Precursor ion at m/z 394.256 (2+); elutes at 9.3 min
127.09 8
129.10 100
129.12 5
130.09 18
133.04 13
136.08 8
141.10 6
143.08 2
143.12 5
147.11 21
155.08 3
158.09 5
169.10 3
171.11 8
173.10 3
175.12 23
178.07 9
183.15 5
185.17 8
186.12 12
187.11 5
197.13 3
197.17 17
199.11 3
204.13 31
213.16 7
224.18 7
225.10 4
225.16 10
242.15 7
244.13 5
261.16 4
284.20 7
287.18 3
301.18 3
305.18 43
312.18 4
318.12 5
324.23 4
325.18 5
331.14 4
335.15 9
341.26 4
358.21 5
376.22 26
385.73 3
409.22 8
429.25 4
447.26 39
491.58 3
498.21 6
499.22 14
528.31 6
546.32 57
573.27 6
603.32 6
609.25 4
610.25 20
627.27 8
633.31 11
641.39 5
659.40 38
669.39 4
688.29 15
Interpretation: KLVAATGK [secure]
PTMs: none; Chemical formula: C35H66N10O10; Theoretical neutral mass: 786.4963 Da; Explained intensity: 65%; Backbone bonds with an ion: 7 of 7; Source protein: Peroxisomal 2,4-dienoyl-CoA reductase [(3E)-enoyl-CoA-producing] (Decr2, Q9WV68); Residues whose order the peaks leave open: none
Interpreted peaks:
m/z 129.10: y1-H2O
m/z 130.09: y1-NH3
m/z 143.12: VA-CO internal
m/z 147.11: y1
m/z 171.11: VA internal
m/z 185.17: LV-CO internal
m/z 186.12: y2-H2O
m/z 187.11: y2-NH3
m/z 204.13: y2
m/z 213.16: LV internal
m/z 224.18: b2-H2O
m/z 225.16: b2-NH3
m/z 242.15: VAA internal
m/z 244.13: AAT internal
m/z 284.20: LVA internal
m/z 287.18: y3-H2O
m/z 305.18: y3
m/z 324.23: b3-NH3
m/z 341.26: b3
m/z 358.21: y4-H2O
m/z 376.22: y4
m/z 429.25: y5-H2O
m/z 447.26: y5
m/z 528.31: y6-H2O
m/z 546.32: y6
m/z 641.39: b7
m/z 659.40: y7

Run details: Sample: Mus musculus. Experimental condition: material: liver; extract: carbamyl-lysine peptide immunoenrichment. The proteins underwent trypsin digestion. Instrument: Orbitrap Fusion Lumos; fragmentation: HCD.